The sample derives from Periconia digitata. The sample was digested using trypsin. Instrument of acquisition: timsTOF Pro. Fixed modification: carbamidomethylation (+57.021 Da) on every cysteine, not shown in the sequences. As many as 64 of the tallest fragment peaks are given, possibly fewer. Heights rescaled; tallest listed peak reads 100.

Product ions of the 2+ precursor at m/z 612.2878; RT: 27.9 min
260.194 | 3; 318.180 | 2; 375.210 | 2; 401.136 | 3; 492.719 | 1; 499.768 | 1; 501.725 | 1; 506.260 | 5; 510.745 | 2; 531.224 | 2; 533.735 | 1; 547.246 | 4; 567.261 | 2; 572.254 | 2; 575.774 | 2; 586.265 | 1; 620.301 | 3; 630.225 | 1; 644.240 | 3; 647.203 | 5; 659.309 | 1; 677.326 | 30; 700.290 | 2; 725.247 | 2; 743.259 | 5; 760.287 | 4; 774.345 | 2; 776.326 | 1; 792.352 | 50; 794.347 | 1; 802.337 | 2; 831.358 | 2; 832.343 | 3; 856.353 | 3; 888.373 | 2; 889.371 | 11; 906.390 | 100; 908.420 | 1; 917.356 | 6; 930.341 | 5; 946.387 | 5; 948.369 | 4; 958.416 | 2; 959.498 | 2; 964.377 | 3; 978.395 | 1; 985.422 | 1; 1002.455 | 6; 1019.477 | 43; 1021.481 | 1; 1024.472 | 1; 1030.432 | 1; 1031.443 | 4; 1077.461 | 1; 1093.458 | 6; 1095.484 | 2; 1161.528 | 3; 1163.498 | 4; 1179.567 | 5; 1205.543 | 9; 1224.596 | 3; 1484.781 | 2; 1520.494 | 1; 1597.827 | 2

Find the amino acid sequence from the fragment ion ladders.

Precursor: m/z 612.2878; charge: 2+; neutral mass: 1222.561 Da.

y series, reading in from the C-terminus, initial value water plus a proton (19.018):
y2 260.194: +241.176 = a gap that may be K + L/I (this step gives no order)
y4 506.260: +246.066 = a gap that may be D + M (this step gives no order)
y5 620.301: +114.041 = N
y6 677.326: +57.025 = G
y7 792.352: +115.026 = D
y8 906.390: +114.038 = N
y9 1019.477: +113.087 = L/I
Gap between the last y ion and the whole peptide (MH+): 204.09 = a gap that may be F + G (this step gives no order)

b-ion series, N-terminus onward, starting at 1.007 (a proton):
b ion 318.180: +317.173 = an unassigned stretch
b ion 547.246: +229.066 = a gap that may be D + N (this step gives no order)
b ion 964.377: +417.131 = an unassigned stretch
b ion 1077.461: +113.084 = L/I
How far from the last b ion to MH+ minus water? 128.10 = K

These singly charged ions give only part of the sequence: <204.09>LNDGN<246.066>LK. Each L may be isoleucine.

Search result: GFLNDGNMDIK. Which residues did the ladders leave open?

GF weighs 204.090, for the gap of 204.09.
MD weighs 246.067, for the gap of 246.066.
Calculated mass 1222.565 Da; observed 1222.561 Da.

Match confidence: secure, 99%
Fragment annotation:
y2+: 260.194
y4+: 506.260
y5+: 620.301
y6+: 677.326
y7+: 792.352
y8+: 906.390
y9+: 1019.477
b3+: 318.180
b5+: 547.246
b9+: 964.377
b10+: 1077.461
y6-H2O+: 659.309
y7-H2O+: 774.345
y8-H2O+: 888.373
y8-NH3+: 889.371
y9-NH3+: 1002.455
y9-NH3++: 501.725
b6-H2O+: 586.265
b7-H2O+: 700.290
internal-NDGN: 401.136